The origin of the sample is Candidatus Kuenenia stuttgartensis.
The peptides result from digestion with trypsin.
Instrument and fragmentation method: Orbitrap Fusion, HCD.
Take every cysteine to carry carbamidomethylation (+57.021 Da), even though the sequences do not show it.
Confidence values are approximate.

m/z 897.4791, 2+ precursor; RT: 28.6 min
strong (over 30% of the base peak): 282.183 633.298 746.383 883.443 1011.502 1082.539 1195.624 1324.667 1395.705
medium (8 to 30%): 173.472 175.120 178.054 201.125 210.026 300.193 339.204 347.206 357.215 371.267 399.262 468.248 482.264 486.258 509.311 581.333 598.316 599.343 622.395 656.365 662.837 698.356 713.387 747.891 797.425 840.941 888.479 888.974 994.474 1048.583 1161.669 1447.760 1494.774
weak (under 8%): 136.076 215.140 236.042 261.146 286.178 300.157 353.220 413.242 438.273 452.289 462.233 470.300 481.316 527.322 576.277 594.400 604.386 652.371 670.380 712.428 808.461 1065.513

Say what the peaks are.
y(1) = 175.120; b(2) = 201.125; b(3)-H2O = 282.183; internal-SVV = 286.178; internal-VAE = 300.157; b(3) = 300.193; y(3) = 347.206; internal-SVVA = 357.215; a(4) = 371.267; b(4) = 399.262; internal-VAEI = 413.242; b(5)-H2O = 452.289; y(4) = 462.233; b(5) = 470.300; y(5) = 576.277; b(11)^2+ = 581.333; y(11)^2+ = 598.316; b(6) = 599.343; y(6) = 633.298; y(12)^2+ = 662.837; y(13)^2+ = 698.356; b(7) = 712.428; y(7) = 746.383; y(14)^2+ = 747.891; y(15)^2+ = 797.425; y(16)^2+ = 840.941; y(8) = 883.443; prec-H2O^2+ = 888.479; prec-NH3^2+ = 888.974; y(9)-NH3 = 994.474; y(9) = 1011.502; b(10) = 1048.583; y(10)-NH3 = 1065.513; y(10) = 1082.539; b(11) = 1161.669; y(11) = 1195.624; y(12) = 1324.667; y(13) = 1395.705; b(14) = 1447.760; y(14) = 1494.774

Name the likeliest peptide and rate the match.
  ISVVAEIAQHLGNDTAR (99%)